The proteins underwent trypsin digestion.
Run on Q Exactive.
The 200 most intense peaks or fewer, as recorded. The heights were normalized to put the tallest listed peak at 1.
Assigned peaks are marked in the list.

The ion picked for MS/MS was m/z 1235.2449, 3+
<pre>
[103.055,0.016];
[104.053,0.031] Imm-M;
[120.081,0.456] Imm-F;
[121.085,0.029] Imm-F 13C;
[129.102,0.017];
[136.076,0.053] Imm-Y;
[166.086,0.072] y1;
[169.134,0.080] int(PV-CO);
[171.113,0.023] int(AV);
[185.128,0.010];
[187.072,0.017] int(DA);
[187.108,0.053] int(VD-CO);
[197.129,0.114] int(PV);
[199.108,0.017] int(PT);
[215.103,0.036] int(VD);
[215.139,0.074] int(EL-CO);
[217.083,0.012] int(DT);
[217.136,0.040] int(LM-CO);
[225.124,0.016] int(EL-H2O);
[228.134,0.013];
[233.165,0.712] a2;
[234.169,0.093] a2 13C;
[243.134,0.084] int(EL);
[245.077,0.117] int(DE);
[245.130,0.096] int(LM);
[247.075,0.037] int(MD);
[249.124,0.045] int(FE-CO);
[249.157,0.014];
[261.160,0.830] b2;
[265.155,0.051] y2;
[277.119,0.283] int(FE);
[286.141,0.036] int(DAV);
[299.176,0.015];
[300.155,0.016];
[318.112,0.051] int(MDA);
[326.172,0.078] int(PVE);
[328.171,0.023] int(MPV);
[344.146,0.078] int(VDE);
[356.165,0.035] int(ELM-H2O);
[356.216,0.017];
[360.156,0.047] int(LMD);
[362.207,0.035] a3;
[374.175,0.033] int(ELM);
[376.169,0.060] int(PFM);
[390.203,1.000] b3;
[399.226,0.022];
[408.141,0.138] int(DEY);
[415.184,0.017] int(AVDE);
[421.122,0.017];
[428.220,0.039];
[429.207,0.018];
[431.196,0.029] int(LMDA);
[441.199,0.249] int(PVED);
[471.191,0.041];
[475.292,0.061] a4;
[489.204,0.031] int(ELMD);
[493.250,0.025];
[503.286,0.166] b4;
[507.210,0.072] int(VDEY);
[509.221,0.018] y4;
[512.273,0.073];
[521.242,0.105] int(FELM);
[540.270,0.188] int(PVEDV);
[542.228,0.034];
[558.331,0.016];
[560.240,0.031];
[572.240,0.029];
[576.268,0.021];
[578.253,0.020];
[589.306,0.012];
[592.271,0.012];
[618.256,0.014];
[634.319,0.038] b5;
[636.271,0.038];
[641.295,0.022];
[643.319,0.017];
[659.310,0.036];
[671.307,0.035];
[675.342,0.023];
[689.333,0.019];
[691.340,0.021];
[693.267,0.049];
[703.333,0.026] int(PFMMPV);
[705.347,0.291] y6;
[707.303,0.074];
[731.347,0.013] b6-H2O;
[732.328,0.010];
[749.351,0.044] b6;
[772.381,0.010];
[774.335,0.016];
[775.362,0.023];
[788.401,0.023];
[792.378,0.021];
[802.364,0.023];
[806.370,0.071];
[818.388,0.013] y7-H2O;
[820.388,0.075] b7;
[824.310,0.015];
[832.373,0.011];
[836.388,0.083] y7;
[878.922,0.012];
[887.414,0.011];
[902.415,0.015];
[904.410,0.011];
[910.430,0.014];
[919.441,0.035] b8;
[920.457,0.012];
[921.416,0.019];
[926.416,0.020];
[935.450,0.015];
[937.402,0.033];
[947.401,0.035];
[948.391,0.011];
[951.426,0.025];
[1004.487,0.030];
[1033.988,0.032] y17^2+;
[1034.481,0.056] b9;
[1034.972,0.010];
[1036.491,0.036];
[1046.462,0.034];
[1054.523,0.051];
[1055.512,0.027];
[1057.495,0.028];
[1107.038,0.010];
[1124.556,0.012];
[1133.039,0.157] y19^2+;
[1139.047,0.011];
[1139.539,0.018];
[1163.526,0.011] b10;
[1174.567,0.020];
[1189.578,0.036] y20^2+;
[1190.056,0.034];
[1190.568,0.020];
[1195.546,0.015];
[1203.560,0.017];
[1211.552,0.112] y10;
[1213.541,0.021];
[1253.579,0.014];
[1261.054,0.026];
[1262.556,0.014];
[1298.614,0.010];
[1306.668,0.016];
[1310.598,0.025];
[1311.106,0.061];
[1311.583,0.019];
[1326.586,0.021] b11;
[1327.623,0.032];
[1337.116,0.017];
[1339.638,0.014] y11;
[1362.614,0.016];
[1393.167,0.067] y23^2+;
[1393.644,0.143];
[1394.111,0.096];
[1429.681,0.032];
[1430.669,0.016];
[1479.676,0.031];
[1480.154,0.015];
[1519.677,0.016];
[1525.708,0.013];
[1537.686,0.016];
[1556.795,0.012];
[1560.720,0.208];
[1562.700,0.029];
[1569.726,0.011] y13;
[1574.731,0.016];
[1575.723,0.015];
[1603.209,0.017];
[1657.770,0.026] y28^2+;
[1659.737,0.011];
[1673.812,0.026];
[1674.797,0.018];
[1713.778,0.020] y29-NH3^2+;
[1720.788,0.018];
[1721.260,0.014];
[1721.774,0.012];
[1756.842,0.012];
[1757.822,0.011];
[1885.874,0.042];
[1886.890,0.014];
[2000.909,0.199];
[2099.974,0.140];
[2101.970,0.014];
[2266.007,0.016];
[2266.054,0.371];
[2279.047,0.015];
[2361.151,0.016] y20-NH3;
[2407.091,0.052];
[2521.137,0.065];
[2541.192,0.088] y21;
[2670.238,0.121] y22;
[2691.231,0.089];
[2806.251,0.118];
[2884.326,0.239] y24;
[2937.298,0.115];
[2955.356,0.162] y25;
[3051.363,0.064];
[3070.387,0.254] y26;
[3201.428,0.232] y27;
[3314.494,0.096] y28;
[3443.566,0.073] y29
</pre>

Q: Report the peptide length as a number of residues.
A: 31 residues long.

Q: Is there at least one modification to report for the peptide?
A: None to report.

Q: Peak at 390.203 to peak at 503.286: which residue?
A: The distance between the peaks is 113.083, which fits the residue mass of leucine or isoleucine (L/I), 113.084.

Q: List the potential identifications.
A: {"IFELMDAVDEYIPTPERDTEKPFMMPVEDVF": "99%"}

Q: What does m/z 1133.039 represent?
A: For m/z 1133.039, the assignment is y19^2+: the last 19 residues (PTPERDTEKPFMMPVEDVF), charge 2+.

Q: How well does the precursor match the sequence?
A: The mass error is -1.5 ppm, as the calculated m/z is 1235.2467.

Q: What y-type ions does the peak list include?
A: y1, y2, y4, y6, y7, y10, y11, y13, y17, y19, y20, y21, y22, y23, y24, y25, y26, y27, y28 and y29.

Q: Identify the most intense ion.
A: m/z 390.203 is labelled b3, which refers to the first 3 residues (IFE), charge 1+.